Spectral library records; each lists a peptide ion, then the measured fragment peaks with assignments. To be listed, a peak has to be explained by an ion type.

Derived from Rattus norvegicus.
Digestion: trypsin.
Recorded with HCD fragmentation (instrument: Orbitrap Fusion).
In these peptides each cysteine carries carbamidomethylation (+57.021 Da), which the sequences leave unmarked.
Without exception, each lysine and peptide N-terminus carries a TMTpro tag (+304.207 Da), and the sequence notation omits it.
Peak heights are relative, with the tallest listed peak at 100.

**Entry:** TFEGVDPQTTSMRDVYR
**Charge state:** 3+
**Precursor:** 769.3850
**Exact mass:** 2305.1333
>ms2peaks
120.081 6 (Imm-F)
136.076 9 (Imm-Y)
158.093 11 (y1-NH3)
175.119 52 (y1)
198.124 8 (PQ-CO internal)
226.119 16 (PQ internal)
305.214 15 (intact tag)
321.156 6 (y2-NH3)
327.166 5 (PQT internal)
338.182 8 (y2)
406.262 22 (b1)
437.251 54 (y3)
552.278 13 (y4)
553.331 8 (b2)
668.328 7 (y11-H2O++)
668.828 10 (y11-H2O++ 13C)
677.333 93 (y11++)
677.834 100 (y11++ 13C)
682.373 12 (b3)
739.395 17 (b4)
838.462 7 (b5)
909.424 10 (y7-NH3)
953.490 28 (b6)
1111.521 11 (y9-NH3)
1336.630 7 (y11-NH3)
1353.654 6 (y11)
Assignment confidence: firm, 99%